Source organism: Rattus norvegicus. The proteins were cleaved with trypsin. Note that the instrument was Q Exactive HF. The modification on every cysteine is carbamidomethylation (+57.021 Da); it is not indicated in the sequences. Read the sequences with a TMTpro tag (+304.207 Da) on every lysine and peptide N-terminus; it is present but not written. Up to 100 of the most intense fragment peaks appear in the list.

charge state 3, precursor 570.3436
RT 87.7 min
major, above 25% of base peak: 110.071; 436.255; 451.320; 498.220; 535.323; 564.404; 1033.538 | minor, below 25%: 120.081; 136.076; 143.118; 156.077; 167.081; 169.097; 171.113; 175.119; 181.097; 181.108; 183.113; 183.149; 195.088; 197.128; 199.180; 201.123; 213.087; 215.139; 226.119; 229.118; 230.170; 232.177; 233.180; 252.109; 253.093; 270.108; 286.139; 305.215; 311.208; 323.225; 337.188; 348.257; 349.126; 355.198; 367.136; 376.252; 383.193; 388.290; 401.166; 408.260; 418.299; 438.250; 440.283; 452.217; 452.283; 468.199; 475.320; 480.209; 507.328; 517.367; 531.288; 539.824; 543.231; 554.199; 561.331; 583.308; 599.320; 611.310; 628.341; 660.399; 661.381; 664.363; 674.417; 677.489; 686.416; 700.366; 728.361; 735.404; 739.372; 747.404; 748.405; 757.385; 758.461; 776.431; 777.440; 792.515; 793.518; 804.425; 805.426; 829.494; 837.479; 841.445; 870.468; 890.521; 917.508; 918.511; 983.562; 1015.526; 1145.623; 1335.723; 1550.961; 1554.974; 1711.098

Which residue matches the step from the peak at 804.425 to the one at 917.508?
Between the peaks lies a gap of 113.083, matching leucine or isoleucine (L/I), for which the residue mass is 113.084.

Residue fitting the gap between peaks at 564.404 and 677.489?
Peak-to-peak difference 113.085; matches leucine or isoleucine (L/I), residue mass 113.084.

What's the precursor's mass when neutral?
The value is 1708.009 Da, the product of (m/z − 1.00728) and 3.

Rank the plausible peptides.
MVPN[+0.9840]GLDILK
Assignment confidence: 98%
Alternatives: none in contention

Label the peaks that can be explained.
{"int. GL-28": 143.118, "int. GL": 171.113, "int. VP": 197.128, "int. LD-28": 201.123, "int. PN[+0.9840]": 213.087, "int. LD": 229.118, "int. PN[+0.9840]G": 270.108, "int. N[+0.9840]GL": 286.139, "whole tag": 305.215, "int. PN[+0.9840]GL": 383.193, "int. N[+0.9840]GLD": 401.166, "a(1)": 408.260, "b(1)": 436.255, "y(1)": 451.320, "int. PN[+0.9840]GLD": 498.220, "a(2)": 507.328, "b(2)": 535.323, "y(2)": 564.404, "y(3)": 677.489, "b(4)": 747.404, "a(5)": 776.431, "y(4)": 792.515, "b(5)": 804.425, "b(6)": 917.508, "b(8)": 1145.623}

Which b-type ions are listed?
b1, b2, b4, b5, b6 and b8.

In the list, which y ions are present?
y1, y2, y3 and y4.

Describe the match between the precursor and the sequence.
Error 0.0 ppm vs. calculated m/z 570.3436.